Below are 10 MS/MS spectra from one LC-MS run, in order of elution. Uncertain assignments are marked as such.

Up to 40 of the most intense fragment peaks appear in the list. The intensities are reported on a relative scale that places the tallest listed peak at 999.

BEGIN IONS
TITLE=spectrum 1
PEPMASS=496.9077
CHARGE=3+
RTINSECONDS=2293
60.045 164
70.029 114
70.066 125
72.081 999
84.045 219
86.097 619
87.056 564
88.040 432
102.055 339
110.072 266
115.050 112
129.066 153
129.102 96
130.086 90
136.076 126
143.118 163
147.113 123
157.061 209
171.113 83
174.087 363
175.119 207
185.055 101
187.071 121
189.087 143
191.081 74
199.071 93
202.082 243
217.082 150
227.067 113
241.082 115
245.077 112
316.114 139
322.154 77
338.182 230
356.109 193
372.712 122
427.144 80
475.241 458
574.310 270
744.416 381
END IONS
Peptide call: NSEEDAVGLVHYR
ID confidence: very high
Intensity explained: 82%
Matched peaks: imm. S 60.045 | imm. V 72.081 | imm. E-H2O 84.045 | imm. L/I 86.097 | a1+ 87.056 | imm. D 88.040 | imm. E 102.055 | imm. H 110.072 | imm. Y 136.076 | internal AV-CO 143.118 | internal AV 171.113 | a2+ 174.087 | y1+ 175.119 | b2-NH3+ 185.055 | internal DA 187.071 | internal SE-CO 189.087 | internal SE-H2O 199.071 | b2+ 202.082 | internal SE 217.082 | internal ED-H2O 227.067 | internal ED 245.077 | internal EDA 316.114 | y2+ 338.182 | y6++ 372.712 | y3+ 475.241 | y4+ 574.310 | y6+ 744.416

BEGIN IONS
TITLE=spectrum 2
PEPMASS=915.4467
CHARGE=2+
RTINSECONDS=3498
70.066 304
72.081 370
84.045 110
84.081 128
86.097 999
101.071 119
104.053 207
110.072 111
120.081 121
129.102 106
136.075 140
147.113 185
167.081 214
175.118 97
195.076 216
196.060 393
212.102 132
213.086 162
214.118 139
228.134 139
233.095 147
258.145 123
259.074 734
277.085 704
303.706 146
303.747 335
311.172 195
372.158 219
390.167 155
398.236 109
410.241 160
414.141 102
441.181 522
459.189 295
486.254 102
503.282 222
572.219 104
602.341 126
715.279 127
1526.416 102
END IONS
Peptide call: EM[Oxidation]LSMFYPNVVQVEK
ID confidence: high
Intensity explained: 69%
Matched peaks: imm. P 70.066 | imm. V 72.081 | imm. E-H2O 84.045 | imm. K-NH3 84.081 | imm. L/I 86.097 | imm. Q 101.071 | imm. M 104.053 | imm. F 120.081 | y1-H2O+ 129.102 | imm. Y 136.075 | y1+ 147.113 | internal PN 212.102 | b2-CH4SO+ 213.086 | internal NV 214.118 | internal VQ 228.134 | y2-H2O+ 258.145 | b2-H2O+ 259.074 | b2+ 277.085 | internal PNV 311.172 | b3-H2O+ 372.158 | b3+ 390.167 | internal PNVV 410.241 | b4-H2O+ 459.189 | y4-NH3+ 486.254 | y4+ 503.282

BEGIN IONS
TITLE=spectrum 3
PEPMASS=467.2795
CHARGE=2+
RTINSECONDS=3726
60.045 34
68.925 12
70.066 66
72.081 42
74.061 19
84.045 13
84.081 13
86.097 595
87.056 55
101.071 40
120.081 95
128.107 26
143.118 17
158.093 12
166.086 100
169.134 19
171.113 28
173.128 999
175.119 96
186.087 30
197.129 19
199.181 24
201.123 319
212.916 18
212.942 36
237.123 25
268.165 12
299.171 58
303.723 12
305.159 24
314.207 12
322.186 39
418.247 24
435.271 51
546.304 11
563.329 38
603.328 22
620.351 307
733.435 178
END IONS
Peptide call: SLLGQLFR
ID confidence: very high
Intensity explained: 86%
Matched peaks: a1+ 60.045 | imm. Q-NH3 84.045 | imm. L/I 86.097 | imm. Q 101.071 | imm. F 120.081 | internal LG-CO 143.118 | y1-NH3+ 158.093 | internal LG 171.113 | a2+ 173.128 | y1+ 175.119 | internal GQ 186.087 | b2+ 201.123 | internal LGQ 299.171 | y2-NH3+ 305.159 | b3+ 314.207 | y2+ 322.186 | y3-NH3+ 418.247 | y3+ 435.271 | y4-NH3+ 546.304 | y4+ 563.329 | y5-NH3+ 603.328 | y5+ 620.351 | y6+ 733.435

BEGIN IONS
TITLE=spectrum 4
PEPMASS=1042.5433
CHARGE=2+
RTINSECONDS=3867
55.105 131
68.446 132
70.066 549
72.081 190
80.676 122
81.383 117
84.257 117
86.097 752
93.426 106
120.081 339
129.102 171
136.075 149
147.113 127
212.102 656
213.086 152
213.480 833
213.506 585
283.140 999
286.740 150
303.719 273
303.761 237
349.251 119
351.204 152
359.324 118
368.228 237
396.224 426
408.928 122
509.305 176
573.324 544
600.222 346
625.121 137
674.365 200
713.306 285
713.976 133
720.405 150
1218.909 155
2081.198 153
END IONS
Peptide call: DSDPNALITIQLETPDLTK
ID confidence: high
Intensity explained: 44%
Matched peaks: imm. P 70.066 | imm. L/I 86.097 | y1-H2O+ 129.102 | y1+ 147.113 | internal PNA 283.140 | internal PNAL 396.224 | internal PNALI 509.305 | y5+ 573.324 | b6+ 600.222 | y6+ 674.365 | b7+ 713.306

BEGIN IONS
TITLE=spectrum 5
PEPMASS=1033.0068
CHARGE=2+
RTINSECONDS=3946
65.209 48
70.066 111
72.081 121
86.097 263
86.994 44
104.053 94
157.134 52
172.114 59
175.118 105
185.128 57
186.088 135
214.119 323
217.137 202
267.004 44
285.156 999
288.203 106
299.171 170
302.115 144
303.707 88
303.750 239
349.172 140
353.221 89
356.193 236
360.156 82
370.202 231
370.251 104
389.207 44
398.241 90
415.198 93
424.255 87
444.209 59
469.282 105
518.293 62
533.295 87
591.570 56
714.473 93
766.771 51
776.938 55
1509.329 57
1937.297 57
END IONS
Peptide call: MIDTGGLEMGNAPFLTEIR
ID confidence: low
Not ruled out: VNAIAPGM[Oxidation]IVSDMTDALSDK picked at isotope +1 (very low)
Matched peaks for the first candidate: imm. P 70.066 | imm. L/I 86.097 | imm. M 104.053 | y1+ 175.118 | a2+ 217.137 | y2+ 288.203 | b3+ 360.156 | y4+ 518.293

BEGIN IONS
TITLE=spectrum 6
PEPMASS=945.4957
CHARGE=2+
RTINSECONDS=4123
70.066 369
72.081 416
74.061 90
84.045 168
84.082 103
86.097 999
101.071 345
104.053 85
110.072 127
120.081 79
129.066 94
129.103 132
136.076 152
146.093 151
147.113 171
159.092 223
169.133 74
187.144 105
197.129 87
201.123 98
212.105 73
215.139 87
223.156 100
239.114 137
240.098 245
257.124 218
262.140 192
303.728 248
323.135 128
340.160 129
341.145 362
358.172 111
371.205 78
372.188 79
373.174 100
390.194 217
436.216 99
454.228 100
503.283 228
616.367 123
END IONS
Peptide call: QQTLSQMSLAWLLQDK
ID confidence: high
Intensity explained: 70%
Matched peaks: imm. T 74.061 | imm. Q-NH3 84.045 | imm. K-NH3 84.082 | imm. L/I 86.097 | a1+ 101.071 | imm. M 104.053 | y1-H2O+ 129.103 | y1+ 147.113 | imm. W 159.092 | internal TL-CO 187.144 | internal TL-H2O 197.129 | internal LS 201.123 | internal TL 215.139 | b2-H2O+ 239.114 | b2-NH3+ 240.098 | b2+ 257.124 | y2+ 262.140 | b3-H2O+ 340.160 | b3-NH3+ 341.145 | b3+ 358.172 | internal LAW 371.205 | y3-H2O+ 372.188 | y3-NH3+ 373.174 | y3+ 390.194 | b4-NH3+ 454.228 | y4+ 503.283 | y5+ 616.367

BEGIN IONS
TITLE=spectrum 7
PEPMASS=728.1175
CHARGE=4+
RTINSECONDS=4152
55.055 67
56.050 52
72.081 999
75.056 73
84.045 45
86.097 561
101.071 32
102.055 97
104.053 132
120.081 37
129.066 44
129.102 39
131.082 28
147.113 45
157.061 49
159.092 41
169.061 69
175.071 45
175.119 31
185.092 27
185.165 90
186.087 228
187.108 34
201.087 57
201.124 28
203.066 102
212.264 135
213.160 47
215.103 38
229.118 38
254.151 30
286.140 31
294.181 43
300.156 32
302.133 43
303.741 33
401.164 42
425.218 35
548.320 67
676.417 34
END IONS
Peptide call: SDVSGTIAEVLVDNEEVVDFDKPLYR
ID confidence: low
Matched peaks: imm. V 72.081 | imm. E-H2O 84.045 | imm. L/I 86.097 | imm. E 102.055 | imm. F 120.081 | a2+ 175.071 | y1+ 175.119 | internal VL-CO 185.165 | internal VS 187.108 | internal AE 201.087 | internal EV-CO 201.124 | b2+ 203.066 | internal VL 213.160 | internal DV 215.103 | internal EV 229.118 | internal AEV 300.156 | b3+ 302.133 | y4+ 548.320 | y5+ 676.417

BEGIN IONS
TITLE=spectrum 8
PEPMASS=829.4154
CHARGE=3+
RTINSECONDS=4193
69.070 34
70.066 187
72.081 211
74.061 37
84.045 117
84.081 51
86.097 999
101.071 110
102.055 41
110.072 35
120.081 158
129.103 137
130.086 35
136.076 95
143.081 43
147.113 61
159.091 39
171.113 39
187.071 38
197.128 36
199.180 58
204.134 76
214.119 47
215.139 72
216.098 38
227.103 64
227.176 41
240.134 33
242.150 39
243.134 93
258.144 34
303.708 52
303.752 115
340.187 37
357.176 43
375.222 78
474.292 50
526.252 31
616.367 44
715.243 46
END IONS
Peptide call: ELAPELADQIDGDLQFDAAVVEK
ID confidence: low
Matched peaks: imm. P 70.066 | imm. V 72.081 | y1++ 74.061 | imm. E-H2O 84.045 | imm. K-NH3 84.081 | imm. L/I 86.097 | imm. Q 101.071 | a1+ 102.055 | imm. F 120.081 | y1-H2O+ 129.103 | y1-NH3+ 130.086 | internal AA 143.081 | y1+ 147.113 | internal AV 171.113 | internal AD 187.071 | a2+ 215.139 | internal PE 227.103 | internal QI 242.150 | b2+ 243.134 | y2-H2O+ 258.144 | internal PEL 340.187 | internal DQI 357.176 | y3+ 375.222 | y4+ 474.292 | internal PELAD 526.252 | y6+ 616.367

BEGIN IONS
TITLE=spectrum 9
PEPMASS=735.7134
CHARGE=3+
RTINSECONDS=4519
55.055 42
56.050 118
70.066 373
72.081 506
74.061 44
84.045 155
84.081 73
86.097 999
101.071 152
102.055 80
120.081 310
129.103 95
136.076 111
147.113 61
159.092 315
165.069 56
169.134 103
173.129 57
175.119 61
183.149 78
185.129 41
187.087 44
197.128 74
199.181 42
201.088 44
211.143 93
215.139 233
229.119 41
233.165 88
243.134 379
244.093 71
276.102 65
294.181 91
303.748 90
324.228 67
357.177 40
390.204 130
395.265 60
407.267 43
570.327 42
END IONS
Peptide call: LEFLGDAIM[Oxidation]QATVTEYLFK
ID confidence: high
Intensity explained: 67%
Matched peaks: imm. V 72.081 | y1++ 74.061 | imm. E-H2O 84.045 | imm. K-NH3 84.081 | imm. L/I 86.097 | imm. Q 101.071 | imm. E 102.055 | imm. F 120.081 | y1-H2O+ 129.103 | imm. Y 136.076 | y1+ 147.113 | internal AI 185.129 | a2+ 215.139 | b2+ 243.134 | internal GDA 244.093 | internal M[Oxidation]Q 276.102 | y2+ 294.181 | internal LGDA 357.177 | b3+ 390.204 | y3+ 407.267 | y4+ 570.327

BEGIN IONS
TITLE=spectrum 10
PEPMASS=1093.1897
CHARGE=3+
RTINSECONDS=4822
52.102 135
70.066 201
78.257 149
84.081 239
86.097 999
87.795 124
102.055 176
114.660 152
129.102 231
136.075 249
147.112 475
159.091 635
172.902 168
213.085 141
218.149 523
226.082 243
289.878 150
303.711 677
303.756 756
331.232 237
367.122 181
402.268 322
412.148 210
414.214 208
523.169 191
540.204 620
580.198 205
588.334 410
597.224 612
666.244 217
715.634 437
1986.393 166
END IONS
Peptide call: [Gln->pyro-Glu]-QGENQGSAYLLMNWIETGSNNQSALGEALAK
ID confidence: high
Intensity explained: 63%
Matched peaks: imm. K-NH3 84.081 | imm. L/I 86.097 | imm. E 102.055 | y1-H2O+ 129.102 | imm. Y 136.075 | y1+ 147.112 | imm. W 159.091 | y2+ 218.149 | y3+ 331.232 | y4+ 402.268 | b4+ 412.148 | internal NWI 414.214 | b5+ 540.204 | b6-NH3+ 580.198 | y6+ 588.334 | b6+ 597.224 | b7-H2O+ 666.244

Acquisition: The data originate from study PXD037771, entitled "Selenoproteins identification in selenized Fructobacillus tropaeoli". Origin (species): Fructobacillus tropaeoli. The sample: strain: CRL 2034; material: cell-free extract; medium: MRSf; time: 24 h growth; extract: size-exclusion chromatography selenium peak fraction, trypsin digest. Protease: trypsin. Measured on Q Exactive HF (HCD).